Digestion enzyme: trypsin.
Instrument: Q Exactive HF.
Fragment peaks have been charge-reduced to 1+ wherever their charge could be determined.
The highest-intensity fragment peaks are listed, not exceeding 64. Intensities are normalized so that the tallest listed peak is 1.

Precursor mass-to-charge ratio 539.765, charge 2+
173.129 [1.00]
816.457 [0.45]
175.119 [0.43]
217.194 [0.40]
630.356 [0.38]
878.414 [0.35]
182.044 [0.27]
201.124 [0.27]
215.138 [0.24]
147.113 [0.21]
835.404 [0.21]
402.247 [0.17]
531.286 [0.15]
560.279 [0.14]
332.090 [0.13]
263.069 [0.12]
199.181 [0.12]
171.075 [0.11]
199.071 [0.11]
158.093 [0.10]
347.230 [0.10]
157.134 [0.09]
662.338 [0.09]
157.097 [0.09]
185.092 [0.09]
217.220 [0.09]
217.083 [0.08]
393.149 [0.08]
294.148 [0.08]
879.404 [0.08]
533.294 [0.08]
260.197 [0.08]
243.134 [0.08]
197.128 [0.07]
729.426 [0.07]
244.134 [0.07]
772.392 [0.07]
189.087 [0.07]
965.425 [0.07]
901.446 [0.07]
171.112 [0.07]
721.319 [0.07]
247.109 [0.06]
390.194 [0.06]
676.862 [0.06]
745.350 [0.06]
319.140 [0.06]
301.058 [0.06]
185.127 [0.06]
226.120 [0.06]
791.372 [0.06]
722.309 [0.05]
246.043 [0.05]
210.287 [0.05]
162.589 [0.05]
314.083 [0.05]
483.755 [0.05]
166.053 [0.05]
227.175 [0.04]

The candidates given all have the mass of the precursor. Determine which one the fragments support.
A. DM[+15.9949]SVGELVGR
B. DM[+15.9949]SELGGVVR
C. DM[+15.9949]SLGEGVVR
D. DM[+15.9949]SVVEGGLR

D, i.e. DM[+15.9949]SVVEGGLR. Matched b and y ions by option: 5 for A, 4 for B, 4 for C and 7 for D.

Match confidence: confident, 99%
Identified fragments: 816.457: y(8); 175.119: y(1); 630.356: y(6); 402.247: y(4); 531.286: y(5); 332.090: b(3)-H2O; 263.069: b(2); 199.071: b(2)-CH4SO; 158.093: y(1)-NH3; 729.426: y(7)